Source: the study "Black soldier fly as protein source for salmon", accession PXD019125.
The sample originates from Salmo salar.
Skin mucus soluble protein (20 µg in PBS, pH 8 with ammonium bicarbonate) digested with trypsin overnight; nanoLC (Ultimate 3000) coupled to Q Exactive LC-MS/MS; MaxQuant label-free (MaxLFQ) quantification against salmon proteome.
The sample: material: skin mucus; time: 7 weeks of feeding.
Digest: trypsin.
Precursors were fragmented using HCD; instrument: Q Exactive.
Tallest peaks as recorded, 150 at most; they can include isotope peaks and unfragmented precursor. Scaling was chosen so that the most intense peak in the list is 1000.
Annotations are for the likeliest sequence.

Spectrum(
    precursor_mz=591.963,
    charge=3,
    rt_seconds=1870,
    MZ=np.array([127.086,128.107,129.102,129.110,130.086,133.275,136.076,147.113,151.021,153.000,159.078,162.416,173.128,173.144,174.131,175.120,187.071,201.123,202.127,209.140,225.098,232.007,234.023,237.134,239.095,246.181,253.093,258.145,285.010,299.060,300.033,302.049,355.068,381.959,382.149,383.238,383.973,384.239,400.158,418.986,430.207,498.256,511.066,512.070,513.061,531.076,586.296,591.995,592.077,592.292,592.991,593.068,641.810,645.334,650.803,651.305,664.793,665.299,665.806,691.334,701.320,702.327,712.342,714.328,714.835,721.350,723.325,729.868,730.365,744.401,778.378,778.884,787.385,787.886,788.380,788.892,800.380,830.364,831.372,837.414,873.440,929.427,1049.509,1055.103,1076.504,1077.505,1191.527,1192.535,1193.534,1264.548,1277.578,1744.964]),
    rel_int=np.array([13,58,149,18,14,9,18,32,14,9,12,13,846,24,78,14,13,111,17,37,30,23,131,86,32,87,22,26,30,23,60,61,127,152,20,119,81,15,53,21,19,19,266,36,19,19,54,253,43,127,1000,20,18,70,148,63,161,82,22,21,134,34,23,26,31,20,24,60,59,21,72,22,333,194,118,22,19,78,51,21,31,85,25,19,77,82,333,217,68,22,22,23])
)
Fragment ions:
147.113	y1 +K
246.181	y2 +V
383.238	y3 +H
645.334	y5 +FD
744.401	y6 +V
873.440	y7 +E
729.868	y13 2+
787.385	y14 2+ +D
201.123	b2 +TV
129.102	y1-H2O
130.086	y1-NH3
721.350	y13-NH3 2+
778.378	y14-H2O 2+
173.128	a2
400.158	internal FDH
430.207	internal DASR
174.131	a2 isotope
202.127	b2 isotope
384.239	y3 isotope
730.365	y13 2+ isotope
778.884	y14-H2O 2+ isotope
787.886	y14 2+ isotope
Suggested sequence: TVDASRGVDEVFDHVK [almost certain, 99%]
Mods: none
Monoisotopic mass: 1772.8693 Da
Matched intensity: 32%
Cleavages seen: 8 of 15
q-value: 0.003
Protein: UMP-CMP kinase (cmpk, A0A1S3LWA8)
Residues: 197-212
Organism: Salmo salar
Observed mass: 1772.867 Da